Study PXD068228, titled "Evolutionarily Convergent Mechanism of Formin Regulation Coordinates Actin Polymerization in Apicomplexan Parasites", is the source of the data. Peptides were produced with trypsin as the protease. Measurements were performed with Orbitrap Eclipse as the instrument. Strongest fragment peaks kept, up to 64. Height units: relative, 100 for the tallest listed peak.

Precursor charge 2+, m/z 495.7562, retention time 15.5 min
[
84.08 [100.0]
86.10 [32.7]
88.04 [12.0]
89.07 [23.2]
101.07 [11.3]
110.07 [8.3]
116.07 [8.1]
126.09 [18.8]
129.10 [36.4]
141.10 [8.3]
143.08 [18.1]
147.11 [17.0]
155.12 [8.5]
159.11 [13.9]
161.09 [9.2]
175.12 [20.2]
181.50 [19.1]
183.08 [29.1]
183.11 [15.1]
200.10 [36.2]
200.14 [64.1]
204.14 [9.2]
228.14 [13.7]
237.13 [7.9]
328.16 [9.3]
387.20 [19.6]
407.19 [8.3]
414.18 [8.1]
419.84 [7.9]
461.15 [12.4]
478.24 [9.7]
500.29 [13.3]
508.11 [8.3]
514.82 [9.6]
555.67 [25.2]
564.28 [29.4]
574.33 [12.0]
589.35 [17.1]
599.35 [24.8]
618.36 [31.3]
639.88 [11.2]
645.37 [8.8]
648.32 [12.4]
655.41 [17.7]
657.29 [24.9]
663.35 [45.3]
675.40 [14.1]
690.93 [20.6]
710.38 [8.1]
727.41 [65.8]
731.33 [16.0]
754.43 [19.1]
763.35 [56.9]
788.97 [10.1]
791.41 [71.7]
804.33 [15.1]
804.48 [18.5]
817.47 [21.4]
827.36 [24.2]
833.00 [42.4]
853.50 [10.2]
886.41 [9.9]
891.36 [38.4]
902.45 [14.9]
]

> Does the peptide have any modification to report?
Yes, it has oxidation on M6.

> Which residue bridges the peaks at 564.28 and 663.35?
The gap is 99.07, which matches valine (V), residue mass 99.07.

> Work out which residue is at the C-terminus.
Arginine (R).

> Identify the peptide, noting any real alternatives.
AQQVLM[+15.9949]ER (0.99)

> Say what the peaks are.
[(791.41, "y6"), (727.41, "y6-CH4SO"), (663.35, "y5"), (200.10, "b2"), (86.10, "immonium L/I"), (564.28, "y4"), (183.08, "b2-NH3"), (599.35, "y5-CH4SO"), (175.12, "y1"), (387.20, "y6-H2O++"), (902.45, "y7-NH3"), (500.29, "y4-CH4SO"), (101.07, "immonium Q"), (328.16, "b3")]

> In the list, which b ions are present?
b2 and b3.

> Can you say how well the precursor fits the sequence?
+1.4 ppm, based on a calculated m/z of 495.7555.